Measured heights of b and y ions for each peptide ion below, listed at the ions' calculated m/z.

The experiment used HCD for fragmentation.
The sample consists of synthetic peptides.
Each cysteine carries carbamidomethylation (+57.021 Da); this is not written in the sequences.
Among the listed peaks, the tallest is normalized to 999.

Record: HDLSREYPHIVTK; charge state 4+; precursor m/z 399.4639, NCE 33
m/z 147.113, intensità 310 y1 | m/z 230.660, intensità 20 y4(2+) | m/z 248.160, intensità 509 y2 | m/z 253.093, intensità 270 b2 | m/z 305.159, intensità 60 b5(2+)
m/z 347.229, intensità 280 y3 | m/z 347.716, intensità 40 y6(2+) | m/z 366.177, intensità 60 b3 | m/z 369.680, intensità 300 b6(2+) | m/z 379.181, intensità 240 b9(3+)
m/z 416.876, intensità 30 b10(3+) | m/z 448.254, intensità 30 y11(3+) | m/z 449.898, intensità 10 b11(3+) | m/z 451.212, intensità 999 b7(2+) | m/z 460.313, intensità 160 y4
m/z 486.596, intensità 60 y12(3+) | m/z 499.738, intensità 739 b8(2+) | m/z 568.268, intensità 749 b9(2+) | m/z 597.372, intensità 50 y5 | m/z 624.810, intensità 30 b10(2+)
m/z 694.425, intensità 30 y6 | m/z 738.353, intensità 60 b6 | m/z 901.416, intensità 290 b7 | m/z 998.469, intensità 80 b8

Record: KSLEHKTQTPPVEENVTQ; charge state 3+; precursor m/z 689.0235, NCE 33
m/z 147.076, intensità 939 y1 | m/z 216.134, intensità 20 b2 | m/z 248.124, intensità 999 y2 | m/z 347.193, intensità 10 y3 | m/z 458.261, intensità 40 b4
m/z 527.288, intensità 50 b9(2+) | m/z 575.814, intensità 50 b10(2+) | m/z 595.320, intensità 100 b5 | m/z 624.341, intensità 40 b11(2+) | m/z 673.875, intensità 140 b12(2+)
m/z 723.415, intensità 40 b6 | m/z 738.396, intensità 140 b13(2+) | m/z 802.918, intensità 150 b14(2+) | m/z 804.405, intensità 10 y14(2+) | m/z 824.462, intensità 20 b7
m/z 859.939, intensità 250 b15(2+) | m/z 909.473, intensità 80 b16(2+) | m/z 952.521, intensità 30 b8 | m/z 959.997, intensità 20 b17(2+) | m/z 1053.569, intensità 80 b9

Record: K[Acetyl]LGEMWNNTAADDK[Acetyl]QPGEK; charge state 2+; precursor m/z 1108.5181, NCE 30
m/z 147.113, intensità 30 y1 | m/z 276.155, intensità 30 y2 | m/z 284.197, intensità 170 b2 | m/z 333.177, intensità 60 y3 | m/z 341.218, intensità 120 b3
m/z 430.230, intensità 999 y4 | m/z 470.261, intensità 150 b4 | m/z 558.288, intensità 60 y5 | m/z 601.301, intensità 70 b5 | m/z 728.394, intensità 110 y6
m/z 787.381, intensità 50 b6 | m/z 843.421, intensità 100 y7 | m/z 901.424, intensità 50 b7 | m/z 958.448, intensità 120 y8 | m/z 1015.467, intensità 30 b8
m/z 1029.485, intensità 150 y9 | m/z 1100.522, intensità 190 y10 | m/z 1201.570, intensità 90 y11 | m/z 1315.612, intensità 70 y12 | m/z 1429.655, intensità 110 y13
m/z 1615.735, intensità 60 y14 | m/z 1746.775, intensità 20 y15

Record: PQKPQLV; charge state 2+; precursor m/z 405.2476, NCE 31
m/z 118.086, intensità 150 y1 | m/z 226.119, intensità 999 b2 | m/z 231.170, intensità 210 y2 | m/z 290.166, intensità 50 b5(2+) | m/z 346.708, intensità 140 b6(2+)
m/z 354.214, intensità 280 b3 | m/z 359.229, intensità 20 y3 | m/z 451.266, intensità 50 b4 | m/z 456.282, intensità 490 y4 | m/z 579.325, intensità 230 b5
m/z 584.377, intensità 260 y5 | m/z 692.409, intensità 50 b6 | m/z 712.435, intensità 150 y6

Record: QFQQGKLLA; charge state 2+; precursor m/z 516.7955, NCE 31
m/z 203.139, intensità 999 y2 | m/z 276.134, intensità 610 b2 | m/z 404.193, intensità 559 b3 | m/z 501.340, intensità 576 y5 | m/z 589.273, intensità 220 b5
m/z 717.368, intensità 305 b6 | m/z 757.457, intensità 356 y7 | m/z 830.452, intensità 406 b7

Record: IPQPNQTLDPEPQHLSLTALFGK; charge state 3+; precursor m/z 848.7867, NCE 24
m/z 147.113, intensità 10 y1 | m/z 204.134, intensità 40 y2 | m/z 211.144, intensità 20 b2 | m/z 339.203, intensità 50 b3 | m/z 351.203, intensità 40 y3
m/z 464.287, intensità 10 y4 | m/z 543.819, intensità 50 y10(2+) | m/z 636.372, intensità 10 y6 | m/z 656.375, intensità 370 y12(2+) | m/z 678.357, intensità 10 b6
m/z 769.422, intensità 999 y14(2+) | m/z 779.405, intensità 30 b7 | m/z 798.394, intensità 50 b14(2+) | m/z 826.936, intensità 20 y15(2+) | m/z 836.488, intensità 70 y8
m/z 854.936, intensità 50 b15(2+) | m/z 883.478, intensità 10 y16(2+) | m/z 892.489, intensità 20 b8 | m/z 934.002, intensità 20 y17(2+) | m/z 949.572, intensità 50 y9
m/z 1007.516, intensità 500 b9 | m/z 1041.037, intensità 20 b19(2+) | m/z 1055.052, intensità 10 y19(2+) | m/z 1086.631, intensità 40 y10 | m/z 1097.579, intensità 30 b20(2+)
m/z 1103.579, intensità 160 y20(2+) | m/z 1104.568, intensità 100 b10 | m/z 1167.608, intensità 10 y21(2+) | m/z 1171.113, intensità 10 b21(2+) | m/z 1233.611, intensità 90 b11
m/z 1311.742, intensità 30 y12 | m/z 1458.722, intensità 10 b13 | m/z 1537.837, intensità 20 y14

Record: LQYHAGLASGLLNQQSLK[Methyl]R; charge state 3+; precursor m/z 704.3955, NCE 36
m/z 175.119, intensità 490 y1 | m/z 242.150, intensità 999 b2 | m/z 317.230, intensità 120 y2 | m/z 387.235, intensità 40 y6(2+) | m/z 405.213, intensità 170 b3
m/z 427.730, intensità 30 b8(2+) | m/z 444.257, intensità 240 y7(2+) | m/z 500.799, intensità 230 y8(2+) | m/z 517.346, intensità 310 y4 | m/z 542.272, intensità 200 b4
m/z 557.341, intensità 50 y9(2+) | m/z 585.851, intensità 160 y10(2+) | m/z 613.309, intensità 220 b5 | m/z 629.367, intensità 320 y11(2+) | m/z 645.404, intensità 340 y5
m/z 664.886, intensità 400 y12(2+) | m/z 670.331, intensità 160 b6 | m/z 721.428, intensità 100 y13(2+) | m/z 749.939, intensità 599 y14(2+) | m/z 773.463, intensità 380 y6
m/z 783.415, intensità 190 b7 | m/z 785.457, intensità 909 y15(2+) | m/z 853.987, intensità 569 y16(2+) | m/z 887.506, intensità 979 y7 | m/z 935.518, intensità 230 y17(2+)
m/z 941.484, intensità 40 b9 | m/z 998.505, intensità 270 b10 | m/z 1000.590, intensità 539 y8 | m/z 1111.589, intensità 270 b11 | m/z 1113.674, intensità 100 y9
m/z 1170.695, intensità 320 y10 | m/z 1257.727, intensità 310 y11 | m/z 1328.765, intensità 210 y12 | m/z 1498.870, intensità 130 y14 | m/z 1569.907, intensità 120 y15

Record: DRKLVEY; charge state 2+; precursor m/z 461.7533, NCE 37
m/z 182.081, intensità 999 y1 | m/z 257.161, intensità 140 b4(2+) | m/z 272.135, intensità 400 b2 | m/z 306.695, intensità 90 b5(2+) | m/z 311.124, intensità 30 y2
m/z 371.216, intensità 50 b6(2+) | m/z 400.230, intensità 480 b3 | m/z 513.314, intensità 739 b4 | m/z 612.383, intensità 500 b5 | m/z 741.425, intensità 320 b6

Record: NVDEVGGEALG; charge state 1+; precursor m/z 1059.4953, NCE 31
m/z 189.123, intensità 20 y2 | m/z 214.119, intensità 470 b2 | m/z 260.160, intensità 20 y3 | m/z 329.146, intensità 300 b3 | m/z 458.188, intensità 999 b4
m/z 503.246, intensità 20 y6 | m/z 557.257, intensità 250 b5 | m/z 602.314, intensità 50 y7 | m/z 614.278, intensità 80 b6 | m/z 671.299, intensità 90 b7
m/z 800.342, intensità 160 b8 | m/z 871.379, intensità 160 b9 | m/z 984.463, intensità 30 b10

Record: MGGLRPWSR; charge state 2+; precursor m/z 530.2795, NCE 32
m/z 175.119, intensità 519 y1 | m/z 189.069, intensità 150 b2 | m/z 246.091, intensità 230 b3 | m/z 262.151, intensità 60 y2 | m/z 273.145, intensità 20 y4(2+)
m/z 351.196, intensità 30 y5(2+) | m/z 359.175, intensità 50 b4 | m/z 407.738, intensità 30 y6(2+) | m/z 436.248, intensità 60 y7(2+) | m/z 443.224, intensità 20 b8(2+)
m/z 448.230, intensità 30 y3 | m/z 464.759, intensità 80 y8(2+) | m/z 515.276, intensità 500 b5 | m/z 545.283, intensità 999 y4 | m/z 612.329, intensità 20 b6
m/z 798.408, intensità 100 b7 | m/z 885.440, intensità 190 b8 | m/z 928.511, intensità 10 y8